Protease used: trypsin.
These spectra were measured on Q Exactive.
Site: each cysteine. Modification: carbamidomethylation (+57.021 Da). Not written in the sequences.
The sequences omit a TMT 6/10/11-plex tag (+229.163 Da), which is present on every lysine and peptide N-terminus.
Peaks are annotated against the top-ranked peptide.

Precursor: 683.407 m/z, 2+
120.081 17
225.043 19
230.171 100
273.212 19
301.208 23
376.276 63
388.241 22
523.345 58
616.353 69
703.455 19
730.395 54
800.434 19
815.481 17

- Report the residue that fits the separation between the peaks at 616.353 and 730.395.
  The peaks are 114.042 apart, matching asparagine (N) with residue mass 114.043.

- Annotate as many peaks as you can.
  immonium F 120.081
whole tag 230.171
a1+ 273.212
b1+ 301.208
y1+ 376.276
b2+ 388.241
y2+ 523.345
b4+ 616.353
b5+ 730.395

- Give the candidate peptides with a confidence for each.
  * ASLDNIFK 99%